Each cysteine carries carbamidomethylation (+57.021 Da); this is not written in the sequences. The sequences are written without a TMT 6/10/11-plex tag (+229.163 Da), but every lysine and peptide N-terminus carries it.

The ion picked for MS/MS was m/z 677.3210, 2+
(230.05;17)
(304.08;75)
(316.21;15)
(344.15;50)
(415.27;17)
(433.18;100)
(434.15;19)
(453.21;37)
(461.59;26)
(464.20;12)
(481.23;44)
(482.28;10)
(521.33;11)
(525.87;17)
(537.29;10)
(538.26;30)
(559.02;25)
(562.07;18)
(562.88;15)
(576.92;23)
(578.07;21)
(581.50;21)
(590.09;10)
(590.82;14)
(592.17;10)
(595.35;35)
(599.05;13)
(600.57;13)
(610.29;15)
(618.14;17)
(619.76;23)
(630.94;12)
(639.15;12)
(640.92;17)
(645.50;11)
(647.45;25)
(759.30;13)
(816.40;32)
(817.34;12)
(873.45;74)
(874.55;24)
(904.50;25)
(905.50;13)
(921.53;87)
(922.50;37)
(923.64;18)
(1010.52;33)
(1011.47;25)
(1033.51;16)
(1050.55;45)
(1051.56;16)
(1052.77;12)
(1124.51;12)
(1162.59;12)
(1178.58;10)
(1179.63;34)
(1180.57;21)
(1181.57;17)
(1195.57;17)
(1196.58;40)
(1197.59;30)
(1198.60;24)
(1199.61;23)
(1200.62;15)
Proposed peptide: NHGGPNDEER
How sure: 99%
Mods: only the fixed ones; Precursor mass error: +0.2 ppm; Share of listed intensity explained: 62%; Bonds covered: 7 of 9; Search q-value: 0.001; Taxon: Pelagomonas calceolata
Marked peaks:
304.08	y2
316.21	a1
344.15	b1
415.27	y3-H2O
433.18	y3
434.15	y3+i
453.21	a2
464.20	b2-NH3
481.23	b2
482.28	b2+i
521.33	b3-NH3
538.26	b3
595.35	b4
759.30	y6
816.40	y7
817.34	y7+i
873.45	y8
874.55	y8+i
904.50	b7-NH3
905.50	b7-NH3+i
921.53	b7
922.50	b7+i
1010.52	y9
1011.47	y9+i
1033.51	b8-NH3
1050.55	b8
1051.56	b8+i
1162.59	b9-NH3
1179.63	b9
1180.57	b9+i

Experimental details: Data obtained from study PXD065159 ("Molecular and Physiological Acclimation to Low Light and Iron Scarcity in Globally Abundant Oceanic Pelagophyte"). Species sampled: Pelagomonas calceolata. Sample details: strain: CCMP1756; material: cells; medium: Aquil synthetic seawater; mixed conditions: iron replete, deplete and resupply at high and low light, day and night, plus pooled reference; fraction: 10. The digest was prepared with trypsin. For these measurements the instrument was LTQ Orbitrap Velos and fragmentation was done by CID. Fragment tolerance: 0.5 m/z.